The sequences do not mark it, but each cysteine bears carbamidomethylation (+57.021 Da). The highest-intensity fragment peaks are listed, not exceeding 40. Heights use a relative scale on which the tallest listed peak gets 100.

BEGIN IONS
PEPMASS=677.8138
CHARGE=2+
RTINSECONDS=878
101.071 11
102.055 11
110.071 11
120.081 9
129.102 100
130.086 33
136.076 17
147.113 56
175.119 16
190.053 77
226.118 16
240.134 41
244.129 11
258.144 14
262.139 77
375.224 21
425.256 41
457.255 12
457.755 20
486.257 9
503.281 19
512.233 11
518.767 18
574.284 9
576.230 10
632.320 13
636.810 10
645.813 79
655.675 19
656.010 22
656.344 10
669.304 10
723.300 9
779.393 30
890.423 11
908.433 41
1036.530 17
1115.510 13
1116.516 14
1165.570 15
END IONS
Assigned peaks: [(147.113, "y1 +K"), (262.139, "y2 +D"), (375.224, "y3 +I"), (503.281, "y4 +Q"), (632.320, "y5 +E"), (779.393, "y6 +F"), (908.433, "y7 +E"), (1036.530, "y8 +K"), (518.767, "y8^2"), (1165.570, "y9 +E"), (190.053, "b1 +[+42.0106]-M[+15.9949]"), (576.230, "b4 +EKE"), (723.300, "b5 +F"), (129.102, "y1-H2O"), (130.086, "y1-NH3"), (244.129, "y2-H2O"), (486.257, "y4-NH3"), (890.423, "y7-H2O"), (574.284, "y9-H2O^2"), (512.233, "b4-CH4SO"), (645.813, "parent-CH4SO^2"), (669.304, "parent-NH3^2"), (240.134, "EK-H2O internal"), (258.144, "EK internal"), (101.071, "immonium Q"), (102.055, "immonium E"), (120.081, "immonium F")]
Suggested sequence: [+42.0106]-M[+15.9949]EKEFEQIDK, high
Modified residues: acetylation on the N-terminus and oxidation on M1; Molecular formula: C58H91N13O22S; Mass error: +0.6 ppm; Bond coverage: 9 of 9; Protein match: Tyrosine-protein phosphatase non-receptor type 1 (PTPN1, P18031); Protein positions: 3-12; Species: Homo sapiens; Residues whose order the peaks leave open: none

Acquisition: Material from Homo sapiens was analysed. Fragmentation: HCD.